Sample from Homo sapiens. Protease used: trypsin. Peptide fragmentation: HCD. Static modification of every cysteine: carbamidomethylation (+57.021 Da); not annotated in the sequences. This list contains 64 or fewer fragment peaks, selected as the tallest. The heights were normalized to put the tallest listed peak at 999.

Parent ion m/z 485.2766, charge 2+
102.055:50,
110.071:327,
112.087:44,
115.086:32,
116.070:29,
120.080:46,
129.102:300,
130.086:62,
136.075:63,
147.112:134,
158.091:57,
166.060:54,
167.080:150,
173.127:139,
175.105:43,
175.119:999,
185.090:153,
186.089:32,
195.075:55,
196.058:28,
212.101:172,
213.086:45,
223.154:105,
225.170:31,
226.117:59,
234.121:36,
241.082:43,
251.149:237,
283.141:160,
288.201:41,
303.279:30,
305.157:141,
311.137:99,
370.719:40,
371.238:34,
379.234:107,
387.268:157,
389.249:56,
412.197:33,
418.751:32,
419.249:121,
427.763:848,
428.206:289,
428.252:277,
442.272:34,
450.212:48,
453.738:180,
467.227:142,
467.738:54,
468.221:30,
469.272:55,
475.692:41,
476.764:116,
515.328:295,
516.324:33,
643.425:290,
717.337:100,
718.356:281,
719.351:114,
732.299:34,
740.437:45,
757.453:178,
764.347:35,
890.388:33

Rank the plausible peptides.
DPNKQVIR
ID confidence: confident, 99%

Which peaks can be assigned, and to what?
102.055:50 [unknown],
110.071:327 [unknown],
112.087:44 [immonium R-NH3],
115.086:32 [unknown],
116.070:29 [unknown],
120.080:46 [unknown],
129.102:300 [unknown],
130.086:62 [unknown],
136.075:63 [unknown],
147.112:134 [unknown],
158.091:57 [y1-NH3],
166.060:54 [unknown],
167.080:150 [unknown],
173.127:139 [unknown],
175.105:43 [unknown],
175.119:999 [y1],
185.090:153 [a2],
186.089:32 [unknown],
195.075:55 [b2-H2O],
196.058:28 [unknown],
212.101:172 [internal PN],
213.086:45 [b2],
223.154:105 [unknown],
225.170:31 [unknown],
226.117:59 [unknown],
234.121:36 [unknown],
241.082:43 [unknown],
251.149:237 [unknown],
283.141:160 [b5-H2O^2],
288.201:41 [y2],
303.279:30 [unknown],
305.157:141 [unknown],
311.137:99 [unknown],
370.719:40 [y6-NH3^2],
371.238:34 [unknown],
379.234:107 [y6^2],
387.268:157 [y3],
389.249:56 [unknown],
412.197:33 [unknown],
418.751:32 [unknown],
419.249:121 [y7-NH3^2],
427.763:848 [y7^2],
428.206:289 [unknown],
428.252:277 [unknown],
442.272:34 [unknown],
450.212:48 [unknown],
453.738:180 [unknown],
467.227:142 [unknown],
467.738:54 [unknown],
468.221:30 [unknown],
469.272:55 [unknown],
475.692:41 [unknown],
476.764:116 [p-NH3^2],
515.328:295 [y4],
516.324:33 [unknown],
643.425:290 [y5],
717.337:100 [unknown],
718.356:281 [unknown],
719.351:114 [unknown],
732.299:34 [unknown],
740.437:45 [y6-NH3],
757.453:178 [y6],
764.347:35 [unknown],
890.388:33 [unknown]

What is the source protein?
Eukaryotic translation initiation factor 3 subunit D (EIF3D, O15371), residues 511 to 518.